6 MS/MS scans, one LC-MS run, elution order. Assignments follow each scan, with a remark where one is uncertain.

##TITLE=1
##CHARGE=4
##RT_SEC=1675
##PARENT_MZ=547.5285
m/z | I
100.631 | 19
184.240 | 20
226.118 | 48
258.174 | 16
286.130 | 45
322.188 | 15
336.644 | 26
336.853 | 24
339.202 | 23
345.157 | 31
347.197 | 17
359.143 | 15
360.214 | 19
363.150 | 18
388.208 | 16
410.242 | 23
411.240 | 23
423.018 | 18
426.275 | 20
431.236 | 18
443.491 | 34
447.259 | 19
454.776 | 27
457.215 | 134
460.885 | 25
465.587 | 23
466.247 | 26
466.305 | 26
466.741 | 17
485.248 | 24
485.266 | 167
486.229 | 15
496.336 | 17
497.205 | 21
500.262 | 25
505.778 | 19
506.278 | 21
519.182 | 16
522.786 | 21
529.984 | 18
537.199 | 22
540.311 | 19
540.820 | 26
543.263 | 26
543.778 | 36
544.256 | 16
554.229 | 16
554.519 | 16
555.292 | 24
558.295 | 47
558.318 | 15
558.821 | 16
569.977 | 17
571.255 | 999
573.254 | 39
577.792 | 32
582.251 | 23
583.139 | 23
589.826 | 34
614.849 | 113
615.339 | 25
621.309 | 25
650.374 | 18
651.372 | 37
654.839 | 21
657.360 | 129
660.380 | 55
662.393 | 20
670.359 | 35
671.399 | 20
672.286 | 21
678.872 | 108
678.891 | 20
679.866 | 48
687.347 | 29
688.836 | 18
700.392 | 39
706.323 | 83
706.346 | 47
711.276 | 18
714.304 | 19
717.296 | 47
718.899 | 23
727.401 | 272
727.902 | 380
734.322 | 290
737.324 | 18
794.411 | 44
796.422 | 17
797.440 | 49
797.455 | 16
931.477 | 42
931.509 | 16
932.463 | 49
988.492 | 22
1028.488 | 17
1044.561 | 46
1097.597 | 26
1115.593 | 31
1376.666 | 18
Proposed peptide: [Carbamidomethyl]-RDQNYPGAIAIHHPNVAEK
Confidence in the match: moderate, 70%
Runners-up: something else, very low, 30%
Identified fragments:
- int. PGA, 226.118
- b4 2+, 286.130
- int. AIH, 322.188
- int. PGAI, 339.202
- y3, 347.197
- int. IHH, 388.208
- int. PGAIA, 410.242
- b3, 457.215
- y8 2+, 466.247
- y14 3+, 485.266
- y9 2+, 522.786
- a4, 543.263
- b4-NH3, 554.229
- y10 2+, 558.295
- b4, 571.255
- y11 2+, 614.849
- y12 2+, 650.374
- y6, 657.360
- y13-NH3 2+, 670.359
- y13 2+, 678.872
- b12-NH3 2+, 688.836
- a5, 706.323
- b5-NH3, 717.296
- y14-NH3 2+, 718.899
- y14 2+, 727.401
- y14 2+ 13C, 727.902
- b5, 734.322
- y7, 794.411
- y8, 931.477
- y9, 1044.561
- y10-H2O, 1097.597
- y10, 1115.593
- b12-NH3, 1376.666

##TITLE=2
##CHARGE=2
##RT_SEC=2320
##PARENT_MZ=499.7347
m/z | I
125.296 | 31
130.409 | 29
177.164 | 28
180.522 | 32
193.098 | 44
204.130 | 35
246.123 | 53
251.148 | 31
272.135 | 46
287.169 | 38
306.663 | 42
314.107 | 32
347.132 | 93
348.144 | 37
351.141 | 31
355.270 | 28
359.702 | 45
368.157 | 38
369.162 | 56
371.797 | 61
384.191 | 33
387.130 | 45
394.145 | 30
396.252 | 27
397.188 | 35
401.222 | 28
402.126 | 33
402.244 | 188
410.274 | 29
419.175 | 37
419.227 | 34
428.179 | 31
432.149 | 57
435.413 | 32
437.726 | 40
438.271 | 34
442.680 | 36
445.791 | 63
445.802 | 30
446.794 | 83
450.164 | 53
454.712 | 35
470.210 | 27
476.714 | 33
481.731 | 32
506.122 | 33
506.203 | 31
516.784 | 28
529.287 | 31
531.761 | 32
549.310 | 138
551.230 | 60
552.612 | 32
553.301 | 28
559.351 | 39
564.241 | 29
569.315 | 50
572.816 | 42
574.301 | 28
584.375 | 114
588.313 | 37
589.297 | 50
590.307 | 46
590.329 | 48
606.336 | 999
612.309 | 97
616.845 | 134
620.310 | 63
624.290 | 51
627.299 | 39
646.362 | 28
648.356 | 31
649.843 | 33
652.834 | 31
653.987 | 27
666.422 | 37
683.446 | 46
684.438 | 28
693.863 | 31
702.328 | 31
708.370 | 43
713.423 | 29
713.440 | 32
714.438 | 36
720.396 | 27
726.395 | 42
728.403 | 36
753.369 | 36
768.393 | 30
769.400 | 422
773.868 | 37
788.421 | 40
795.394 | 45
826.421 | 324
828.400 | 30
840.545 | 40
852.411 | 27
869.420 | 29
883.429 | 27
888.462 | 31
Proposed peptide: DGNYFLNR
Confidence in the match: low, 45%
Runners-up: something else, low, 55%
Identified fragments:
- y2-NH3, 272.135
- y3, 402.244
- b4-H2O, 432.149
- b4, 450.164
- y4, 549.310
- y6, 826.421
- y7, 883.429

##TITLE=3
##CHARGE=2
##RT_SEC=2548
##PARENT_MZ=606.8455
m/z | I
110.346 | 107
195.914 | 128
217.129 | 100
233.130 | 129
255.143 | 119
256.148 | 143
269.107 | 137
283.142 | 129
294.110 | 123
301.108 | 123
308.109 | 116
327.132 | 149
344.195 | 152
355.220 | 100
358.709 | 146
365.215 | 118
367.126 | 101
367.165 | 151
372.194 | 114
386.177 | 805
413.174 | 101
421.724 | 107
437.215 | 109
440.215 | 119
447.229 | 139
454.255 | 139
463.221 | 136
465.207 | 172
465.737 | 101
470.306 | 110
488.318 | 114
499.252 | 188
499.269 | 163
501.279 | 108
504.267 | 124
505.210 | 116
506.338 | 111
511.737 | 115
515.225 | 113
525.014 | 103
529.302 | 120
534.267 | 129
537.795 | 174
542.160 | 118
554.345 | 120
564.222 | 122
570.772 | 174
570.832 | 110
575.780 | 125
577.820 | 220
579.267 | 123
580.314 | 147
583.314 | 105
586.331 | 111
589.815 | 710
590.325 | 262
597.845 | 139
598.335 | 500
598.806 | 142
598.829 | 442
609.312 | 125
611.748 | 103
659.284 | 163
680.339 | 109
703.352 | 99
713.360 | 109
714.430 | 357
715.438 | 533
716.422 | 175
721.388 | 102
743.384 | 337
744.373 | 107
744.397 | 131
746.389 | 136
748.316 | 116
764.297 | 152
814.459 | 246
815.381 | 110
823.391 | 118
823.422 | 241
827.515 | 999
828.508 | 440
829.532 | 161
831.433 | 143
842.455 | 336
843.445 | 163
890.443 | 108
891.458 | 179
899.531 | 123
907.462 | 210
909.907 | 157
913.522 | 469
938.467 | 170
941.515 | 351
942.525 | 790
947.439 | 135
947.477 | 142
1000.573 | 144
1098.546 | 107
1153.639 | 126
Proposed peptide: [Carbamidomethyl]-RGDLPFVVPR
Confidence in the match: very low, 30%
Runners-up: RGD[Carbamidomethyl]LPFVVPR, very low, 10%; something else, low, 60%
Positional isomers that this scan does not fully resolve.
Identified fragments for the first candidate:
- y2-NH3, 255.143
- int. PFV, 344.195
- b6 2+, 372.194
- b3, 386.177
- b7 2+, 421.724
- y4, 470.306
- b4, 499.269
- precursor-H2O 2+, 597.845
- precursor-NH3 2+, 598.335
- y6, 714.430
- b6, 743.384
- a7, 814.459
- y7, 827.515
- b7, 842.455
- a8, 913.522
- b8, 941.515
- y8, 942.525

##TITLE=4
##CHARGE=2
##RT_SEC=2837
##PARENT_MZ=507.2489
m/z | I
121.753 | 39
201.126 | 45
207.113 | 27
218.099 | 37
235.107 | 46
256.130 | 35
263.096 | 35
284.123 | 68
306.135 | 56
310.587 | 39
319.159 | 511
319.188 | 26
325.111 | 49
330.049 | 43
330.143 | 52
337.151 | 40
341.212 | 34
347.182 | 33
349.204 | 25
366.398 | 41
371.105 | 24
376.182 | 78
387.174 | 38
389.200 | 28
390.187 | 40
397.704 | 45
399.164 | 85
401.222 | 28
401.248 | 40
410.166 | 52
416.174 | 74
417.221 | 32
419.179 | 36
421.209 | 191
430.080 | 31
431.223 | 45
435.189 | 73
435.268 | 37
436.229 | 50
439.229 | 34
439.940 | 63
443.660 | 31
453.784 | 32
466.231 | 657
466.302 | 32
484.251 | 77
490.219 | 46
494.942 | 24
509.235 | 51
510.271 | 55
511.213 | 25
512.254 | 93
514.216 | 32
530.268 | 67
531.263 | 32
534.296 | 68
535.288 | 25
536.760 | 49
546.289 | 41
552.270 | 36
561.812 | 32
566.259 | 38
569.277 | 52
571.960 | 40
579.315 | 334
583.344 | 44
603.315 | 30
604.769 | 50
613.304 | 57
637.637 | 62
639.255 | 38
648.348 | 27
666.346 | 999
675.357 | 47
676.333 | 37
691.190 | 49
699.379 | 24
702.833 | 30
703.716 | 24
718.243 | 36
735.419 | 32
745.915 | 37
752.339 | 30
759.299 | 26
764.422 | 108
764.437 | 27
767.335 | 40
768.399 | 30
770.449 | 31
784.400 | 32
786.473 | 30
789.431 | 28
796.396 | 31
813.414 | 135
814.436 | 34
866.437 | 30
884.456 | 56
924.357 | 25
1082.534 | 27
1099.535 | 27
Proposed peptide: EAFSLFD[Carbamidomethyl]K
Confidence in the match: moderate, 70%
Runners-up: something else, very low, 30%
Identified fragments:
- int. SL, 201.126
- int. FS-CO, 207.113
- int. FS, 235.107
- y2, 319.159
- b3-H2O, 330.143
- b4, 435.189
- y3, 466.231
- b5-H2O, 530.268
- y4, 579.315
- y5, 666.346
- y6-NH3, 796.396
- y6, 813.414
- y7-H2O, 866.437
- y7, 884.456

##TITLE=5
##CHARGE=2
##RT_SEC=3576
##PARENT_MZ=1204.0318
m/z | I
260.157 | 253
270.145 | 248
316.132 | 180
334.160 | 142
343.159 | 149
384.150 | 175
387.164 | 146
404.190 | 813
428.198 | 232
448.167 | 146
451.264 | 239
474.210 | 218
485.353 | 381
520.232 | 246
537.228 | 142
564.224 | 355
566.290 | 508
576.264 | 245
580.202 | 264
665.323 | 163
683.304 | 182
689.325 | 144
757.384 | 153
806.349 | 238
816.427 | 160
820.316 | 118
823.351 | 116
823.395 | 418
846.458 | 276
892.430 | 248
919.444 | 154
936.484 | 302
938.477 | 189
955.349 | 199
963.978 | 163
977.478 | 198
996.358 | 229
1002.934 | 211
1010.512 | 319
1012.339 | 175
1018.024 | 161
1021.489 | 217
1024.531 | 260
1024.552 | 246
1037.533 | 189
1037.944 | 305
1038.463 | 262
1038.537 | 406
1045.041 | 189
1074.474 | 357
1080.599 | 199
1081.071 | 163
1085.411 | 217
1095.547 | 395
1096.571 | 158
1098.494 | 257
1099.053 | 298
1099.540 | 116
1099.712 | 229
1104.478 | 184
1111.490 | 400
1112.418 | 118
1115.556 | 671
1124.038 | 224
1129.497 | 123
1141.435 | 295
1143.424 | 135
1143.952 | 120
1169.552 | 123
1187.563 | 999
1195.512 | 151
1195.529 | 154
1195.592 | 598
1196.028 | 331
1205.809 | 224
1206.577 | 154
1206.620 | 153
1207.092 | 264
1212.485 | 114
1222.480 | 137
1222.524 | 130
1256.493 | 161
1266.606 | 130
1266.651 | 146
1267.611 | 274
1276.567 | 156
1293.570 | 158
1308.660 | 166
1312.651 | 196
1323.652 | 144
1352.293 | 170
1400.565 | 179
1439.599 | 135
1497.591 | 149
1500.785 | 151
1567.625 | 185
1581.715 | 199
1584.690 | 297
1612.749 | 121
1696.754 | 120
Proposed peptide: NAFAC[Carbamidomethyl]FDEE[Carbamidomethyl]ATGTIQEDYLR
Confidence in the match: low, 45%
Runners-up: NAFAC[Carbamidomethyl]FDE[Carbamidomethyl]EATGTIQEDYLR, very low, 25%; something else, very low, 30%
Positional isomers that this scan does not fully resolve.
Identified fragments for the first candidate:
- b3-NH3, 316.132
- b4-NH3, 387.164
- b4, 404.190
- y3, 451.264
- b5, 564.224
- y4, 566.290
- y6, 823.395
- y7-NH3, 919.444
- y7, 936.484
- b8, 955.349
- y8, 1037.533
- y17 2+, 1037.944
- y18 2+, 1111.490
- b9, 1141.435
- precursor-NH3 2+, 1195.512
- y10, 1195.592
- b10, 1212.485
- y11, 1266.651
- b14-NH3, 1567.625
- y13, 1581.715
- b14, 1584.690
- y14, 1696.754

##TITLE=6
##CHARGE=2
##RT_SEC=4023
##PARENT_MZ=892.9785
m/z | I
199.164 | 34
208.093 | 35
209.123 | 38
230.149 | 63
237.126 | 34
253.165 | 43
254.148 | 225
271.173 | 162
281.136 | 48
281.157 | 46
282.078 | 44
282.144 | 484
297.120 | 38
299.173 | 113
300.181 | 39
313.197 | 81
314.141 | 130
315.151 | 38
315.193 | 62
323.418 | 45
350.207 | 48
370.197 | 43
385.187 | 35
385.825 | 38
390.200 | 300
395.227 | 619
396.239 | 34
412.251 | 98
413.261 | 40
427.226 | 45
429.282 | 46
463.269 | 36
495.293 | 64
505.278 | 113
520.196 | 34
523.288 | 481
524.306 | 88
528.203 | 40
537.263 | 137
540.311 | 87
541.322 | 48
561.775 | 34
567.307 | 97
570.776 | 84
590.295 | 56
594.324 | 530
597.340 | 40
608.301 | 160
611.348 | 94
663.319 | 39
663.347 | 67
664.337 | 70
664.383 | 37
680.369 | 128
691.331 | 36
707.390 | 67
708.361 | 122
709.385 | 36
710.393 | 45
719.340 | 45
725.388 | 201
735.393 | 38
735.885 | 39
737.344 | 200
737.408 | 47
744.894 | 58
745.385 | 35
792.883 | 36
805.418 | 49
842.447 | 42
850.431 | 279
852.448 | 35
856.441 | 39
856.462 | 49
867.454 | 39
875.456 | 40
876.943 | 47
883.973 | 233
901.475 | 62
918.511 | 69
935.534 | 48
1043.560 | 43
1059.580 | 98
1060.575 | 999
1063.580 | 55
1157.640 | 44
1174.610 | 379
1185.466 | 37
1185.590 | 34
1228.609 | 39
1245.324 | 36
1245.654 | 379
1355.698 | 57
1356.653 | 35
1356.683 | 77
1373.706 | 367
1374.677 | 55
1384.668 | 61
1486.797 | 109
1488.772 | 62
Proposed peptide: unknown

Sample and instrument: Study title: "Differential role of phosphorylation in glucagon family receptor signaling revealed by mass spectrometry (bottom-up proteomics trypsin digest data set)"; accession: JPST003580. The sample was prepared from Homo sapiens. The study asks which C-terminal tail residues of glucagon-family class B1 GPCRs (GCGR, GIPR, GLP-1R) become phosphorylated after agonist stimulation. In this bottom-up dataset, HEK293-derived cells transiently expressing FLAG-tagged GCGR or GIPR were stimulated for 10 min with 1 µM native peptide agonist or DMSO vehicle. In a further GCGR experiment, cells were treated with a biotinylated agonist or antagonist and the receptor was enriched on streptavidin. Receptors were immunoprecipitated or enriched and digested with trypsin for phosphopeptide quantification. Experimental condition: strain: FreeStyle 293-F; material: cells; treatment: glucagon (1-29); dose: 1 µM; time: 10 min. Digest: trypsin.